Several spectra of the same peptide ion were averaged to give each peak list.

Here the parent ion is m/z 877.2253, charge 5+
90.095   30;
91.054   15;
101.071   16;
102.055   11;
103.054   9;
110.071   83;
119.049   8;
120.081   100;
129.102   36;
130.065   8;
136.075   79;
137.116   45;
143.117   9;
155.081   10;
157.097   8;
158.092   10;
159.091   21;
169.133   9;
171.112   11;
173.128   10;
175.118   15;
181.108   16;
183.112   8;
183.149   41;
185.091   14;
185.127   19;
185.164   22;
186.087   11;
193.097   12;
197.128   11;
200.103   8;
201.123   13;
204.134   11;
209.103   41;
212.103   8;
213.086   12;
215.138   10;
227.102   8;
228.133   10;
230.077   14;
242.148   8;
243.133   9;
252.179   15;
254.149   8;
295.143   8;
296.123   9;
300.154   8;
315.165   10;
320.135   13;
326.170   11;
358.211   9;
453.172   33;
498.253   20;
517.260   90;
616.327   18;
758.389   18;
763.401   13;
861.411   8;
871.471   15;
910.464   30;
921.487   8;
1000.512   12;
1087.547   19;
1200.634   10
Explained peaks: y2 (204.13), y5 (517.26), y6 (616.33), y7 (763.40), y8 (910.46), b2 (209.10), b4 (453.17), b8 (861.41), y1-H2O (129.10), y3-H2O (315.17), y6-NH3 2+ (300.15), b3-H2O (320.14), a2 (181.11), internal PG (155.08), internal GV (157.10), internal VP-CO (169.13), internal PS (185.09), internal VP (197.13), internal DP (213.09), internal IT (215.14), internal EP (227.10), internal PGV (254.15), internal FF (295.14), internal DPI (326.17), internal PIF (358.21), E immonium (102.06), H immonium (110.07), F immonium (120.08), Y immonium (136.08), W immonium (159.09)
Sequences that fit:
* HAEDPTPLVC[+57.0215]HGSWPGVITREPAGTGGFGYDPIFFVPSEGK [0.60]

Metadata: Organism(s): Escherichia coli. The fragments were produced by HCD.